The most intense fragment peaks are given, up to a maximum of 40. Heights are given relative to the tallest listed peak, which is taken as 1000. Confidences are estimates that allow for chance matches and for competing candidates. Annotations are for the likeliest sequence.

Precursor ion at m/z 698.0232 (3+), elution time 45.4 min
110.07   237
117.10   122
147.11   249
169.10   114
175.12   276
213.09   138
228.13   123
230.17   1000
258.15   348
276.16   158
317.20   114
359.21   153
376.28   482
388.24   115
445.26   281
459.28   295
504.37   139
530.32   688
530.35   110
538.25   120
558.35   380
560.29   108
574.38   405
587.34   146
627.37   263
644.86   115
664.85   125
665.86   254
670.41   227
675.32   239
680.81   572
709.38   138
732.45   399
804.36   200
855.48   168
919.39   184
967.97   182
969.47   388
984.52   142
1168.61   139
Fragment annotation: y1 at 376.28, y3 at 574.38, y5 at 732.45, y9++ at 587.34, y10++ at 644.86, y11++ at 709.38, b1 at 359.21, b3 at 560.29, b4 at 675.32, b5 at 804.36, b6 at 919.39, b7++ at 538.25, b10++ at 680.81, intact tag at 230.17
Matches:
  [TMT6plex]-ESNDEDRAVDGTPTK[TMT6plex] - very high, 99%
Molecular formula: C80[13C]8H144N22[15N]2O34
Backbone bonds with an ion: 9 of 14
From protein: Chromosomal protein D1 (D1, P22058)
Residues whose order the peaks leave open: S2-N3, A8-D10, G11-T12, P13-T14

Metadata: Organism: Drosophila melanogaster. Sample conditions: extract: iPOND streptavidin pull-down of EdU-labelled nascent chromatin; multiplexed conditions: EdU pulse and thymidine chase replicates. Protein digestion was performed with trypsin. The technique used to fragment the peptides was HCD.